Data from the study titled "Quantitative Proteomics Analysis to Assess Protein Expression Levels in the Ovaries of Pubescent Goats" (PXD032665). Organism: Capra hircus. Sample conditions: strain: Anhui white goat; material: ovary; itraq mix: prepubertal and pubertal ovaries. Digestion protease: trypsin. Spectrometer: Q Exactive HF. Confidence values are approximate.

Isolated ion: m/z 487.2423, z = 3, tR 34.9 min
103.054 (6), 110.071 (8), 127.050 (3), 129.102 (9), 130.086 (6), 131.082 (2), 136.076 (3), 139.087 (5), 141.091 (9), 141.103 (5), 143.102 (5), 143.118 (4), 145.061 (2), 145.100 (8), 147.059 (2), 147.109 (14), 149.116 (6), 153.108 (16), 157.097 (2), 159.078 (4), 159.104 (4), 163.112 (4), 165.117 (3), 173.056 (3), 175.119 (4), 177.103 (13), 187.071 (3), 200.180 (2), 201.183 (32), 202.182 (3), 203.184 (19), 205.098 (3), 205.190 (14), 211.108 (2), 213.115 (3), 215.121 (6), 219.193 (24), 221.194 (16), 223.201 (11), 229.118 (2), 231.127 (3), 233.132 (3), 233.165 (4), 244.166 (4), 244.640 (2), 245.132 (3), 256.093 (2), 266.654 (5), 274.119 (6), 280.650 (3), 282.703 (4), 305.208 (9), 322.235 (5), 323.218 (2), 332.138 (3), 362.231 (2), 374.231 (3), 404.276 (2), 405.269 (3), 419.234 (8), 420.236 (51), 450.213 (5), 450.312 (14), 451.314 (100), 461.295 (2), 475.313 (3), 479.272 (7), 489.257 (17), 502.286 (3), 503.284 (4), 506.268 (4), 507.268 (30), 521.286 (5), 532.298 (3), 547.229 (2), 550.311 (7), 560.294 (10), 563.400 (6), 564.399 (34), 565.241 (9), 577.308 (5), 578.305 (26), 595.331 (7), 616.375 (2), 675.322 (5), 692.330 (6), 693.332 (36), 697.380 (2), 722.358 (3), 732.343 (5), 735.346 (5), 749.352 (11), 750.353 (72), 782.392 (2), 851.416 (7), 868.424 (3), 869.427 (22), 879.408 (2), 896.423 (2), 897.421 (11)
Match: [+304.2054]-TDGFGIDTC[+71.0371]R (40%); or another sequence or form (60%)
Matched peaks: b3 578.305 | b3-H2O 560.294 | y4 565.241 | a3 550.311 | y4-H2O^2 274.119 | y3 450.213 | b2 521.286 | y6 735.346 | y1 175.119 | b2-H2O 503.284 | y2-NH3 332.138 | y4-H2O 547.229 | b5 782.392